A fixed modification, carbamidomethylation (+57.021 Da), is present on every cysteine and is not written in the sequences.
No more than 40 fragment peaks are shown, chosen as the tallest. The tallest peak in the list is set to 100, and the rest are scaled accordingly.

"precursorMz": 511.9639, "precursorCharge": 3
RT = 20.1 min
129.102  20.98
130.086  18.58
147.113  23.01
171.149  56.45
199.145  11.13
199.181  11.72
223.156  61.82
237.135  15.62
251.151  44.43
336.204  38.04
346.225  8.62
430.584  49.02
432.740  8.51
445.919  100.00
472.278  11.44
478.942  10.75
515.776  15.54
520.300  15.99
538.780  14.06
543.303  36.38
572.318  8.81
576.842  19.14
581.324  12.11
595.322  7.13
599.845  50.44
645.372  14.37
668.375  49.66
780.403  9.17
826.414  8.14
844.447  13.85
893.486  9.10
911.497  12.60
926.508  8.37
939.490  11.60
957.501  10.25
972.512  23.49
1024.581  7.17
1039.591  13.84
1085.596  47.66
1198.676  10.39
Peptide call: VVHIIQSREPS[+27.9949]LK [0.80]; alternatively VVHIIQS[+27.9949]REPSLK [0.05]
Source protein: Bromodomain-containing protein 4 (BRD4, O60885); Location: 633-645; Taxon: Homo sapiens
Peak assignments for the leading candidate:
129.102  20.98 "y1-H2O"
130.086  18.58 "y1-NH3"
147.113  23.01 "y1"
171.149  56.45 "a2"
199.145  11.13 "b2"
199.181  11.72 "?"
223.156  61.82 "HI-CO internal"
237.135  15.62 "VH internal"
251.151  44.43 "HI internal"
336.204  38.04 "b3"
346.225  8.62 "?"
430.584  49.02 "?"
432.740  8.51 "?"
445.919  100.00 "y11+++"
472.278  11.44 "y4"
478.942  10.75 "y12+++"
515.776  15.54 "?"
520.300  15.99 "?"
538.780  14.06 "?"
543.303  36.38 "y9++"
572.318  8.81 "?"
576.842  19.14 "?"
581.324  12.11 "?"
595.322  7.13 "?"
599.845  50.44 "y10++"
645.372  14.37 "?"
668.375  49.66 "y11++"
780.403  9.17 "?"
826.414  8.14 "?"
844.447  13.85 "y7"
893.486  9.10 "?"
911.497  12.60 "?"
926.508  8.37 "?"
939.490  11.60 "?"
957.501  10.25 "?"
972.512  23.49 "y8"
1024.581  7.17 "?"
1039.591  13.84 "?"
1085.596  47.66 "y9"
1198.676  10.39 "y10"

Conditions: The material is from Homo sapiens. Sample conditions: strain: HEK293T; material: Myc-BRD4 immunoprecipitate gel band; genotype: overexpression of Myc-BRD4. Proteolytic enzyme: trypsin. Recorded with HCD fragmentation (instrument: Orbitrap Fusion Lumos).